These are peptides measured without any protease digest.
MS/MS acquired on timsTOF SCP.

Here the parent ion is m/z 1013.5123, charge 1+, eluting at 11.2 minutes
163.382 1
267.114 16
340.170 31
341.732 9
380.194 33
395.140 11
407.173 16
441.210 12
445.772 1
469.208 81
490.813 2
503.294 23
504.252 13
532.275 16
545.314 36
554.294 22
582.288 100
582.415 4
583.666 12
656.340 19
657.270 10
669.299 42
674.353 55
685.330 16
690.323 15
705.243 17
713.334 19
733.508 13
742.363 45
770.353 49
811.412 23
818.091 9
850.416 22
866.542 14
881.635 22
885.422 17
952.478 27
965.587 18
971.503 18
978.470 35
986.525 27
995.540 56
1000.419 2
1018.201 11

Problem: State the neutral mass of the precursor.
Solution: 1012.505 Da [(m/z − 1.00728) × 1].

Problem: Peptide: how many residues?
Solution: Peptide length = 9 residues.

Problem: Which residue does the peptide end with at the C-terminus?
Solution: Lysine, i.e. K.

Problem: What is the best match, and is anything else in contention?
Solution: TTHEIMGPK
Probability: 0.99
Could also be: n/a

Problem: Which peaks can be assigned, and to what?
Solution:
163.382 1 none
267.114 16 none
340.170 31 b3
341.732 9 none
380.194 33 internal-HEI
395.140 11 none
407.173 16 none
441.210 12 a4
445.772 1 none
469.208 81 b4
490.813 2 none
503.294 23 none
504.252 13 none
532.275 16 none
545.314 36 y5
554.294 22 a5
582.288 100 b5
582.415 4 none
583.666 12 none
656.340 19 y6-H2O
657.270 10 none
669.299 42 none
674.353 55 y6
685.330 16 a6
690.323 15 none
705.243 17 none
713.334 19 b6
733.508 13 none
742.363 45 a7
770.353 49 b7
811.412 23 y7
818.091 9 none
850.416 22 none
866.542 14 none
881.635 22 none
885.422 17 none
952.478 27 none
965.587 18 none
971.503 18 none
978.470 35 none
986.525 27 none
995.540 56 none
1000.419 2 none
1018.201 11 none

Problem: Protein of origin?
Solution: Phosphatidylinositol-binding clathrin assembly protein (PICALM, Q13492), residues 30 to 38.